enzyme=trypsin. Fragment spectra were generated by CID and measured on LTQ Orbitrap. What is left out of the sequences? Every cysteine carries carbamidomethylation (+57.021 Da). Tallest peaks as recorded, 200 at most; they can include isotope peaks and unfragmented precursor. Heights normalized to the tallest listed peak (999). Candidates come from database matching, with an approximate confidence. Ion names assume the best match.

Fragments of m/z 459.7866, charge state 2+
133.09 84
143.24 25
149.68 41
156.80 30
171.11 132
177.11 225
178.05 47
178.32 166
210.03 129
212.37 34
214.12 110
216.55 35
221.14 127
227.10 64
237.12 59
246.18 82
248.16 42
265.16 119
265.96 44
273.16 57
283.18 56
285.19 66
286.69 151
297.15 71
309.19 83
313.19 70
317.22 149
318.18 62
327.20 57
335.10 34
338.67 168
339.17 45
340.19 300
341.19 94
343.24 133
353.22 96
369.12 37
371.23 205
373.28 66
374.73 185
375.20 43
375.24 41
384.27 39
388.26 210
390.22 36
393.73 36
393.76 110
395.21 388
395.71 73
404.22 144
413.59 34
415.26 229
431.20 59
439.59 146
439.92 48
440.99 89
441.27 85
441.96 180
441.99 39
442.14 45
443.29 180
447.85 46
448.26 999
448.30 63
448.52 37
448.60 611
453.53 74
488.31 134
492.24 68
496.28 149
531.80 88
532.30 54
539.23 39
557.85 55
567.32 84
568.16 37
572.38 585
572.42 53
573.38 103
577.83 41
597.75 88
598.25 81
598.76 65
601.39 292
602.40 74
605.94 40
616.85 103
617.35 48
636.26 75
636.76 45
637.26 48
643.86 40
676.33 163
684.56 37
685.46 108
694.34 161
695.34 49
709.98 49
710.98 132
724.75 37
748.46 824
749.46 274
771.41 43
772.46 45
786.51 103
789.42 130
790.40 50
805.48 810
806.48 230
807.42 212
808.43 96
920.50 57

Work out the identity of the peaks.
| m/z | ion |
|---|---|
| 373.28 | y3+ |
| 488.31 | y4+ |
| 601.39 | y5+ |
| 748.46 | y6+ |
| 374.73 | y6++ |
| 805.48 | y7+ |
| 171.11 | b2+ |
| 318.18 | b3+ |
| 772.46 | b7+ |
| 375.24 | y6++ 13C |
| 602.40 | y5+ 13C |
| 749.46 | y6+ 13C |
| 806.48 | y7+ 13C |

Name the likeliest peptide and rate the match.
#1 IGFIDLLK | confident, 99%

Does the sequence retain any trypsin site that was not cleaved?
It has none.

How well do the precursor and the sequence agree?
Compared with the calculated m/z (459.7866), the error amounts to 0.0 ppm.

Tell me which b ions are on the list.
b2, b3 and b7.

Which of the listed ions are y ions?
y3, y4, y5, y6 and y7.